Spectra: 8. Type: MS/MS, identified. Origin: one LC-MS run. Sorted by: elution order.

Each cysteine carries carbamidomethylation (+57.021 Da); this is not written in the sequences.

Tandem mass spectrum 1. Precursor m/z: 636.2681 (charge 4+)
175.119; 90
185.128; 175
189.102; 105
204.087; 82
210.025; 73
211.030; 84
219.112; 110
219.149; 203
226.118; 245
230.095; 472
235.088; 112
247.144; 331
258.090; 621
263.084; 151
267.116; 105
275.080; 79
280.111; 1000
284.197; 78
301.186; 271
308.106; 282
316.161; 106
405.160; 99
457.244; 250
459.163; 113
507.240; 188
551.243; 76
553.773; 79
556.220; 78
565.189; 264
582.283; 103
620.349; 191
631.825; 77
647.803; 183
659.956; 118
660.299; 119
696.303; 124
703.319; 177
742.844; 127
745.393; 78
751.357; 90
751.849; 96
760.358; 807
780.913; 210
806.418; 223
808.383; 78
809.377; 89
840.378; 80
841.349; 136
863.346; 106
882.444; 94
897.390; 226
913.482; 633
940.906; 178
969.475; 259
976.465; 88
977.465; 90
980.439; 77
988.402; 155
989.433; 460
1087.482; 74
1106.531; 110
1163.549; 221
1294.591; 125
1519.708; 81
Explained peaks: {"301.186": "y3", "620.349": "y5", "806.418": "y7", "969.475": "y8", "1106.531": "y9", "553.773": "y9++", "1163.549": "y10", "582.283": "y10++", "1294.591": "y11", "647.803": "y11++", "1519.708": "y13", "760.358": "y13++", "507.240": "y13+++", "840.378": "y14++", "897.390": "y16++", "940.906": "y17++", "989.433": "y18++", "659.956": "y18+++", "308.106": "b2", "405.160": "b3", "565.189": "b4", "703.319": "y12-NH3++", "751.357": "y13-H2O++", "751.849": "y13-NH3++", "980.439": "y18-H2O++", "280.111": "a2", "226.118": "int PQ", "230.095": "int PC-CO", "258.090": "int PC", "275.080": "int GGC", "459.163": "int PSGGC", "556.220": "int PCPSGG"}
Leading candidate: CFPCPSGGCPQMGHYADRYPGK
Estimated probability: 0.99
Calculated mass: 2541.0446 Da | Precursor mass error: -0.5 ppm

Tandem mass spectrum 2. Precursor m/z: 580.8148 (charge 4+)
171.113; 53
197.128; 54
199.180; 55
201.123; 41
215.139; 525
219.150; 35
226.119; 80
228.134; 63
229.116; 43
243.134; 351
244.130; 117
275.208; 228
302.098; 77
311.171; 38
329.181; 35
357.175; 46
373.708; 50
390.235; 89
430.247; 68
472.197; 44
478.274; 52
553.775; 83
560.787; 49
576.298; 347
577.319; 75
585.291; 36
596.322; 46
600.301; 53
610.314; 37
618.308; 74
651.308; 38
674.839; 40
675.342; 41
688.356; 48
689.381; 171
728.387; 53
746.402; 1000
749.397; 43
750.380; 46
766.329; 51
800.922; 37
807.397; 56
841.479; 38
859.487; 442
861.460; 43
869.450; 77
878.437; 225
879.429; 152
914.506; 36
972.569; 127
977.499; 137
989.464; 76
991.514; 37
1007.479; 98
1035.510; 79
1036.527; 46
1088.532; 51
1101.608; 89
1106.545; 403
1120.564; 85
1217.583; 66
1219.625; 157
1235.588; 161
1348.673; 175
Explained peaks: {"275.208": "y2", "390.235": "y3", "576.298": "y5", "689.381": "y6", "746.402": "y7", "373.708": "y7++", "859.487": "y8", "430.247": "y8++", "972.569": "y9", "1101.608": "y10", "800.922": "y15++", "869.450": "y16++", "243.134": "b2", "991.514": "b10", "1120.564": "b11", "560.787": "b11++", "1219.625": "b12", "610.314": "b12++", "1348.673": "b13", "674.839": "b13++", "728.387": "y7-H2O", "841.479": "y8-H2O", "478.274": "y9-NH3++", "215.139": "a2", "171.113": "int LG", "201.123": "int EV-CO", "228.134": "int AGV", "229.116": "int EV", "244.130": "int DK", "302.098": "int GDE", "357.175": "int EAGV", "675.342": "b13++ isotope"}
Leading candidate: IEAGVIHVGDEVEILGLGEDKK
Estimated probability: 0.99
Calculated mass: 2319.2322 Da | Precursor mass error: -0.9 ppm

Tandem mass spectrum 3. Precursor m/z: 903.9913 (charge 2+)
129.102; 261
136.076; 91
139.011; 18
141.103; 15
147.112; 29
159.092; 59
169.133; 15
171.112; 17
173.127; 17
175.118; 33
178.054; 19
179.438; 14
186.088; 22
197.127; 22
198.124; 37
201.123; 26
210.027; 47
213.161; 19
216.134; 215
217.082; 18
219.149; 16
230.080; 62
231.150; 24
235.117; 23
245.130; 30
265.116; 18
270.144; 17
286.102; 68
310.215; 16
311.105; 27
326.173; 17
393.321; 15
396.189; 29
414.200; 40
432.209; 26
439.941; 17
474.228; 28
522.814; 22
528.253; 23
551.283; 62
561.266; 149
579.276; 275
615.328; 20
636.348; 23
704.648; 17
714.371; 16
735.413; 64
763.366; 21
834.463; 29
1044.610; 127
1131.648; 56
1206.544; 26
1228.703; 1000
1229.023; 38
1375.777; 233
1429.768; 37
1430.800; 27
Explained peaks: {"175.118": "y1", "636.348": "y5", "735.413": "y6", "1044.610": "y9", "522.814": "y9++", "1131.648": "y10", "1228.703": "y11", "1375.777": "y12", "217.082": "b2", "432.209": "b4", "579.276": "b5", "763.366": "b7", "286.102": "b3-H2O", "414.200": "b4-H2O", "561.266": "b5-H2O", "551.283": "a5", "186.088": "int AN", "198.124": "int SK-H2O", "213.161": "int LV", "216.134": "int SK", "245.130": "int FP", "136.076": "immonium Y"}
Leading candidate: DTSKFPSPLVVYANIR
Estimated probability: 0.99
Calculated mass: 1805.9676 Da | Precursor mass error: +0.3 ppm

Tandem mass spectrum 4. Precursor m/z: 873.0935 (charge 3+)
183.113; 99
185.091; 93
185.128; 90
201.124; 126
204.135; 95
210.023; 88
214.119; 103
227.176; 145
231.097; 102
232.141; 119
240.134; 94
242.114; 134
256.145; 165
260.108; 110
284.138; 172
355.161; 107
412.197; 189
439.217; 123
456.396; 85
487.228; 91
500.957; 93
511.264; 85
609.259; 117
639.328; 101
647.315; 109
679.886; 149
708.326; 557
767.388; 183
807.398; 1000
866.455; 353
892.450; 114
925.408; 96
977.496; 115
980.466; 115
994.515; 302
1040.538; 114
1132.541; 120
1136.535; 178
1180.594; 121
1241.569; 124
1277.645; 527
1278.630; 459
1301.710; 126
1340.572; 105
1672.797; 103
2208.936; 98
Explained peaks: {"439.217": "y3", "284.138": "y4++", "767.388": "y6", "866.455": "y7", "994.515": "y8", "1180.594": "y9", "1277.645": "y10", "639.328": "y10++", "708.326": "b7", "807.398": "b8", "977.496": "y8-NH3", "1132.541": "y19-H2O++", "1136.535": "b11-H2O", "183.113": "int SL-H2O", "201.124": "int SL", "412.197": "int PWQ", "511.264": "int PWQV"}
Leading candidate: VVHGEDAVPYSWPWQVSLQYEK
Estimated probability: 0.90
Calculated mass: 2616.2649 Da | Precursor mass error: -2.4 ppm

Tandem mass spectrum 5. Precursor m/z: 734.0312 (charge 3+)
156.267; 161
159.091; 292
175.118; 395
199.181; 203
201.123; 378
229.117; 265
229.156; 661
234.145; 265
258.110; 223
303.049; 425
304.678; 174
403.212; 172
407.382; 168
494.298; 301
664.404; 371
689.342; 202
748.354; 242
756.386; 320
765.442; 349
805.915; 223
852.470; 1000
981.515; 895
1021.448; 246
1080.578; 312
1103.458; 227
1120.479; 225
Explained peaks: {"234.145": "y2", "494.298": "y4", "664.404": "y6", "765.442": "y7", "852.470": "y8", "981.515": "y9", "1080.578": "y10", "1120.479": "b9", "1103.458": "b9-NH3", "201.123": "int LS", "229.117": "int EV", "159.091": "immonium W"}
Leading candidate: WNEVEAEYVVESTGLFLSK
Estimated probability: 0.90
Calculated mass: 2199.0736 Da | Precursor mass error: -0.8 ppm

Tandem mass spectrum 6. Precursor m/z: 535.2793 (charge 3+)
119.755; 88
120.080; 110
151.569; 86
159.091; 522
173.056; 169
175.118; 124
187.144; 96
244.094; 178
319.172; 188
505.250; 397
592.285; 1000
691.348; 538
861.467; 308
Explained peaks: {"175.118": "y1", "319.172": "y3", "505.250": "y4", "592.285": "y5", "691.348": "y6", "861.467": "y8", "173.056": "b2", "244.094": "b3", "159.091": "immonium W"}
Leading candidate: DGAWTLVGIVSWGSR
Estimated probability: 0.99
Calculated mass: 1602.8154 Da | Precursor mass error: +0.4 ppm

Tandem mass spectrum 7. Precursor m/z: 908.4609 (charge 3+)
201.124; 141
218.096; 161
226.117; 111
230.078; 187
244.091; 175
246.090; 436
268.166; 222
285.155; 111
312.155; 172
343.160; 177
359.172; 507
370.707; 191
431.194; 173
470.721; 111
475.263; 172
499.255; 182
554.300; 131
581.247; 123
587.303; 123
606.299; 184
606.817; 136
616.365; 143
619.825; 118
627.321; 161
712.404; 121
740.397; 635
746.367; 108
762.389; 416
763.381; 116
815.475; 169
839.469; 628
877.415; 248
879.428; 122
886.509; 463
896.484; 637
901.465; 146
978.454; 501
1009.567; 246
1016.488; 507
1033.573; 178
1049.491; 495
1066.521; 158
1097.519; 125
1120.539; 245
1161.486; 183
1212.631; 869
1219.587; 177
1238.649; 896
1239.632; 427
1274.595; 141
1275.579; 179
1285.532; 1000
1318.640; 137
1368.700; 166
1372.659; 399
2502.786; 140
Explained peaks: {"554.300": "y4", "901.465": "y7", "1016.488": "y8", "1212.631": "y10", "606.817": "y10++", "1372.659": "y11", "499.255": "b4", "627.321": "b5", "740.397": "b6", "370.707": "b6++", "839.469": "b7", "896.484": "b8", "1009.567": "b9", "1238.649": "b11", "619.825": "b11++", "712.404": "a6", "285.155": "int GIN", "312.155": "int PVD", "343.160": "int NDI"}
Leading candidate: RNDIQIVGINDLCPVDYLAYMLK
Estimated probability: 0.90
Calculated mass: 2722.3822 Da | Precursor mass error: -7.8 ppm

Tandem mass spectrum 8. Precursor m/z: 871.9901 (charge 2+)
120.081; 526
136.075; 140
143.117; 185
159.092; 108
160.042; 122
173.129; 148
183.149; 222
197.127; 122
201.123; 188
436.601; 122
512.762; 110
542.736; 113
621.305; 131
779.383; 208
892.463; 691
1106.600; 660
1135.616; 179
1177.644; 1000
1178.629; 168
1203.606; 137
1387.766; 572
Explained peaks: {"621.305": "y5", "779.383": "y7", "892.463": "y8", "1106.600": "y10", "1177.644": "y11", "1387.766": "y13", "143.117": "a2", "173.129": "int LS-CO", "201.123": "int LS"}
Leading candidate: GIANPIATILSAAMMLR
Estimated probability: 0.90
Calculated mass: 1741.9583 Da | Precursor mass error: +4.2 ppm

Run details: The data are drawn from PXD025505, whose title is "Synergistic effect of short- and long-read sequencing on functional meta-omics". Sample conditions: organism: human gut metagenome; material: feces; clinical group: healthy; extract: protein fraction from sequential DNA/RNA/protein extraction, in-gel tryptic digest. The proteins had been digested by trypsin. Instrument used: Q Exactive HF.